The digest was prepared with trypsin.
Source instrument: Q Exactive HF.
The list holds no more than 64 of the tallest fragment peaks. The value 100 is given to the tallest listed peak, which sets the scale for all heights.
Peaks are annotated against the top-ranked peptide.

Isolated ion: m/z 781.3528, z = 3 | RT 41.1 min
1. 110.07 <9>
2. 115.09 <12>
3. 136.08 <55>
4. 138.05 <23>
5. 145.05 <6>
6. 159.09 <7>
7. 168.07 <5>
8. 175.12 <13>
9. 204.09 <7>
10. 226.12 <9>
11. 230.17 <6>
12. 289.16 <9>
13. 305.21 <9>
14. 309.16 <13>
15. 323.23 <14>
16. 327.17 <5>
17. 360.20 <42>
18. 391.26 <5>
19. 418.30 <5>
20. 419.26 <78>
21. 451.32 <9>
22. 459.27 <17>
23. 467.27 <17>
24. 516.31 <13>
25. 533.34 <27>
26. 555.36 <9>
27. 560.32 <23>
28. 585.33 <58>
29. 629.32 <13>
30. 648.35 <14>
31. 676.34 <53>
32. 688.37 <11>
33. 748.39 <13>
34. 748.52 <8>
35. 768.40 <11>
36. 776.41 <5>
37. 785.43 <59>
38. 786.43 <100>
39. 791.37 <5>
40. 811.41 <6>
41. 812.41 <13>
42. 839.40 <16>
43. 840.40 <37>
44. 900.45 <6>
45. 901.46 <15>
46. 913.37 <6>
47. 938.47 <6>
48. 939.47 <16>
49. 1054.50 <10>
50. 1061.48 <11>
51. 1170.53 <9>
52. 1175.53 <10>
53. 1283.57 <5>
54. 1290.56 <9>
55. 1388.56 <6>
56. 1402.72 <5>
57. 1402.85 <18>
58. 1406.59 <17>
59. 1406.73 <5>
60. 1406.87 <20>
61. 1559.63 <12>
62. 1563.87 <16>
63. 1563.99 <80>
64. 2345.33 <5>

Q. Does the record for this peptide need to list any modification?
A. Yes; a TMTpro tag on the N-terminus, carbamidomethylation on C3 and carbamidomethylation on C9.

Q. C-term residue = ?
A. R = arginine.

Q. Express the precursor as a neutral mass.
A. 2341.037 Da, found by subtracting 1.00728 from the m/z and multiplying the difference by 3.

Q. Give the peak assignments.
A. 136.08 immonium Y; 175.12 y1; 289.16 y2; 305.21 intact tag; 309.16 int. PQT-18; 327.17 int. PQT; 360.20 y3; 391.26 a1; 419.26 b1; 459.27 y4; 516.31 b2; 560.32 y5; 648.35 a3; 676.34 b3; 688.37 y6; 768.40 y7-17; 785.43 y7; 811.41 a4; 839.40 b4; 900.45 y8; 938.47 b5

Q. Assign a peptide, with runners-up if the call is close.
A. {"(+304.21)-NPC(+57.02)YVDDNC(+57.02)DPQTVANR": "very high, 99%"}